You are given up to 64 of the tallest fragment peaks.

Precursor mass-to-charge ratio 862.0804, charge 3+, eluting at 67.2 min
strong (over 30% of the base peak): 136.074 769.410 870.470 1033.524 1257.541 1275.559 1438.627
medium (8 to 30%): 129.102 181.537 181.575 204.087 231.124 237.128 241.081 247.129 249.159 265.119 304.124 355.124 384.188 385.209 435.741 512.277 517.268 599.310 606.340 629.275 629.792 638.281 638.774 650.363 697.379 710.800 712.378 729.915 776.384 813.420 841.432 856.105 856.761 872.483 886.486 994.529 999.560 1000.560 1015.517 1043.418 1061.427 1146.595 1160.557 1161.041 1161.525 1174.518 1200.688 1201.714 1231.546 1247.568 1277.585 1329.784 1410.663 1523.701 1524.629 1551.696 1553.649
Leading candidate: (pyro)-QENQDGRYSLTYIYTGLSKHVE [99%]
Elemental formula: C114H170N30O39
Explained intensity: 65%
Bonds covered: 13 of 21
Taxon: Homo sapiens
Measured neutral mass: 2583.219 Da
Ions assigned: 247.129 = y2 | 384.188 = y3 | 512.277 = y4 | 599.310 = y5 | 769.410 = y7 | 385.209 = y7 2+ | 870.470 = y8 | 435.741 = y8 2+ | 1033.524 = y9 | 517.268 = y9 2+ | 1146.595 = y10 | 241.081 = b2 | 355.124 = b3 | 1061.427 = b9 | 1174.518 = b10 | 1275.559 = b11 | 638.281 = b11 2+ | 1438.627 = b12 | 1551.696 = b13 | 1015.517 = y9-H2O | 1043.418 = b9-H2O | 1257.541 = b11-H2O | 629.275 = b11-H2O 2+ | 710.800 = b12-H2O 2+ | 1160.557 = b20-H2O 2+ | 1161.041 = b20-NH3 2+ | 1247.568 = a11 | 1523.701 = a13 | 265.119 = int TY | 136.074 = imm(Y)

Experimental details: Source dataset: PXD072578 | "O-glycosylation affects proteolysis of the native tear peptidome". The sample under study is from Homo sapiens. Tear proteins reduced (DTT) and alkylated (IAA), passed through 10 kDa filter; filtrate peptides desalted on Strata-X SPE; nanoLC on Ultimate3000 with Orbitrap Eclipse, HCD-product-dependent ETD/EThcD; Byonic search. Recorded for this sample: material: tear fluid; extract: endogenous peptides (10 kDa filtrate). The peptides were measured without protease digestion. Recorded with HCD fragmentation (instrument: Orbitrap Eclipse).